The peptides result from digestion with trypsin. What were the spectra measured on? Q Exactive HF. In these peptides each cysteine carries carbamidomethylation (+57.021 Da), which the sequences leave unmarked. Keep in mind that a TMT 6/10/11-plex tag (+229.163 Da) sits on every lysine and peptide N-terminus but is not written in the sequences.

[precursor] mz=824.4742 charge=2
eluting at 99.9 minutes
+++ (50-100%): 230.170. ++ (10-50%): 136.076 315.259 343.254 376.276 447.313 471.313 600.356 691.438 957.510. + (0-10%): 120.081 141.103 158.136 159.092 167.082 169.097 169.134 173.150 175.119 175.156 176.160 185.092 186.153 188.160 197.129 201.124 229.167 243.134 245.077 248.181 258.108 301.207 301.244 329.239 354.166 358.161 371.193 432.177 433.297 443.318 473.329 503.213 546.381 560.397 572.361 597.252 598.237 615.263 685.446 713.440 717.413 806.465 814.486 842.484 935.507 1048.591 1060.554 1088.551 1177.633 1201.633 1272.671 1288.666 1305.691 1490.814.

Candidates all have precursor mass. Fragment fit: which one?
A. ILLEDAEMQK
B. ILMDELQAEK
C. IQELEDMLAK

Answer C: IQELEDMLAK. Matched b and y ions by option: 4 for A, 4 for B and 18 for C.

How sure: firm, 99%
Identified fragments:
whole tag 230.17
internal EL 243.13
internal ED 245.08
internal QE 258.11
a1 315.26
b1 343.25
internal LED 358.16
internal QEL 371.19
y1 376.28
a2 443.32
y2 447.31
b2 471.31
y3 560.40
a3 572.36
b3 600.36
a4 685.45
y4 691.44
b4 713.44
y5 806.47
a5 814.49
b5 842.48
y6 935.51
b6 957.51
y7 1048.59
a7 1060.55
b7 1088.55
y8 1177.63
b8 1201.63
b9 1272.67
y9-NH3 1288.67
y9 1305.69